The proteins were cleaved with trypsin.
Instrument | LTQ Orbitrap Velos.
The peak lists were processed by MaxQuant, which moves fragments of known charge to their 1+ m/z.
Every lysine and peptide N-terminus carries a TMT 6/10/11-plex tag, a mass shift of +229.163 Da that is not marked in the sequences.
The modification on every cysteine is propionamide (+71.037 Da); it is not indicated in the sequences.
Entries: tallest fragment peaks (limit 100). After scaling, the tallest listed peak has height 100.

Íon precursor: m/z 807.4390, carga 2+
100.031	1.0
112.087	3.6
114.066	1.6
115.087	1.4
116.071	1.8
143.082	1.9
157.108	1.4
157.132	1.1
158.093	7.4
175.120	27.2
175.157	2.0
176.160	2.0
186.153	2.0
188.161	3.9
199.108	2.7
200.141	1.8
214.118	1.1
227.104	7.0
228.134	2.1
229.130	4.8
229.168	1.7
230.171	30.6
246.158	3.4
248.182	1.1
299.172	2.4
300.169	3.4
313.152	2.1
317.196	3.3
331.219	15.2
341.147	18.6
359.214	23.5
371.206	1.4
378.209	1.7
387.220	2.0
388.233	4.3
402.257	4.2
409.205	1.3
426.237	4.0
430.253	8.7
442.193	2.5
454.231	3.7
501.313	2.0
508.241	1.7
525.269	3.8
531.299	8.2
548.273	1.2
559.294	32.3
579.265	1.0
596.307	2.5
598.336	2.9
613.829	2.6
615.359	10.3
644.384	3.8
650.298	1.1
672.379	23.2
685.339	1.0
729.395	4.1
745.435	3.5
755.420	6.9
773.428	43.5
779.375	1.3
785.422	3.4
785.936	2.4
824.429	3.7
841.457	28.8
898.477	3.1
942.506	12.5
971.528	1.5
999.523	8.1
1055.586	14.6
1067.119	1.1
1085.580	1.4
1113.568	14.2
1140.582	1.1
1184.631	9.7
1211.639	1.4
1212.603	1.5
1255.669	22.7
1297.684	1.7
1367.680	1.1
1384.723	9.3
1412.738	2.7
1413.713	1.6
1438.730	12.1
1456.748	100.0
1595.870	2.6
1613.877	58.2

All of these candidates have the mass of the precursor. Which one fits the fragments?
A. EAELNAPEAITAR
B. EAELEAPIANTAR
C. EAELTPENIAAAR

EAELTPENIAAAR, choice C. How many b and y ions does each candidate match? 10 for A, 10 for B and 19 for C.

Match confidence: very strong, 99%
Assigned peaks:
1613.877,precursor
773.428,b5
559.294,b3
230.171,whole tag
841.457,y8
175.120,y1
359.214,b1
672.379,b4
1255.669,y12
341.147,int PEN
331.219,a1
1055.586,y10
1113.568,b8
942.506,y9
615.359,y6
1184.631,y11
430.253,b2
531.299,a3
999.523,b7
158.093,y1-NH3
227.104,int PE
755.420,b5-H2O
229.130,y2-NH3
388.233,y4
402.257,a2
525.269,int PENIA
644.384,a4
824.429,y8-NH3
454.231,int PENI
112.087,immonium R-NH3
745.435,a5
300.169,y3-NH3
246.158,y2
317.196,y3
598.336,y6-NH3
199.108,int TP
596.307,int PENIAA
442.193,int TPEN
299.172,int NIA
228.134,int NI
501.313,y5
143.082,int AA
200.141,int NI-CO
1297.684,b10
971.528,a7
115.087,int AA-CO
157.108,y1-H2O
371.206,y4-NH3
214.118,int AAA